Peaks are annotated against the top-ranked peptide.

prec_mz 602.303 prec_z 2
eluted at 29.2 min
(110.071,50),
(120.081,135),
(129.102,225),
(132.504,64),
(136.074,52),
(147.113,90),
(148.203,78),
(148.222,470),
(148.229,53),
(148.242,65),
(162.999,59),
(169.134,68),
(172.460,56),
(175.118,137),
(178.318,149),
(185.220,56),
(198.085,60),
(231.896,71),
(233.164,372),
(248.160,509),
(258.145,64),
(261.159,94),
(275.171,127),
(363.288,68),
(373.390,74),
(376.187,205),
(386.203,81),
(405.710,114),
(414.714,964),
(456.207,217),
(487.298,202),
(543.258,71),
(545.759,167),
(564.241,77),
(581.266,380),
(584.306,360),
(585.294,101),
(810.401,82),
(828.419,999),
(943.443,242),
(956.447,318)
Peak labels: imm F (120.081), y1-H2O (129.102), y1 (147.113), a2 (233.164), y2 (248.160), b2 (261.159), b3 (376.187), y7-H2O++ (405.710), y7++ (414.714), y9++ (545.759), PPRDD internal (581.266), y7-H2O (810.401), y7 (828.419), y8 (943.443), b8 (956.447)
Suggested sequence: IFDPPRDDTK
ID confidence: secure, 99%
Mods: none | Calculated mass: 1202.5932 Da | Intensity explained: 63% | Cleavages seen: 5 of 9 | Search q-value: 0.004 | Observed mass: 1202.591 Da | Termini: one end was not made by the enzyme

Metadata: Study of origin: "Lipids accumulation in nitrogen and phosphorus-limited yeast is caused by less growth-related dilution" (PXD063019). Species listed for the study: Yarrowia lipolytica and Rhodotorula toruloides. Conditions of this sample: strain: IFO0880; material: cells; method: label-free data-dependent acquisition, Orbitrap Fusion Lumos. The sample was digested using trypsin. Ions fragmented via HCD.